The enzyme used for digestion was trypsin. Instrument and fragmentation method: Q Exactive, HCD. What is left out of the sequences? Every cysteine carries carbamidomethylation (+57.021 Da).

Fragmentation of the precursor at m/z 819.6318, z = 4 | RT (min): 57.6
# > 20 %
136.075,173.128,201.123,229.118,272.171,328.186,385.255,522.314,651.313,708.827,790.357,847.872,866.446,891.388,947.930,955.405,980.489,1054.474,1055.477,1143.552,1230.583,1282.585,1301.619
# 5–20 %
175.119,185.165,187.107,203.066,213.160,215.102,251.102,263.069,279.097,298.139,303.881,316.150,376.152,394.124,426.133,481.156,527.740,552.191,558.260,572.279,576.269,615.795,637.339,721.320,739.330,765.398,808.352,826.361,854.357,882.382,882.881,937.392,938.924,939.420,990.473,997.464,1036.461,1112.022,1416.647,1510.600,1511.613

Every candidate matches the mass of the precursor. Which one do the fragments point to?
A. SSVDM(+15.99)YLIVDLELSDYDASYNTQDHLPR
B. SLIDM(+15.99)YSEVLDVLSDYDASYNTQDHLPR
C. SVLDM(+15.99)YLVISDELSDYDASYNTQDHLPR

It's B: SLIDM(+15.99)YSEVLDVLSDYDASYNTQDHLPR. The matched b and y ions number 20 for A, 28 for B and 21 for C.

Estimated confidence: firm, 98%
Assigned peaks: y15++ 891.388, y2 272.171, y16++ 947.930, b9 1054.474, b9 isotope 1055.477, y10 1230.583, y8 980.489, y13++ 790.357, b11 1282.585, b8 955.405, y14++ 847.872, a2 173.128, y11++ 651.313, b2 201.123, y4 522.314, y9 1143.552, y12++ 708.827, Y immonium 136.075, int ID 229.118, y7 866.446, int VLD 328.186, y11 1301.619, y3 385.255, y5 637.339, b8-H2O 937.392, b9-H2O 1036.461, b6 739.330, y6 765.398, y12 1416.647, y16-NH3++ 939.420, y15-NH3++ 882.881, y10++ 615.795, int DV-CO 187.107, int SDYD 481.156, int DV 215.102, y15-H2O++ 882.382, int SEV 316.150, int DY 279.097, y17++ 997.464, y16-H2O++ 938.924, y1 175.119, int YS 251.102, b5 576.269, int DM(+15.99) 263.069, b7 826.361, y9++ 572.279, int VL-CO 185.165, b5-H2O 558.260, b9-CH4SO 990.473, b7-H2O 808.352, int DM(+15.99)Y 426.133, int DYD 394.124, b6-H2O 721.320, int SEV-H2O 298.139, int VL 213.160, int SD 203.066, int IDM(+15.99) 376.152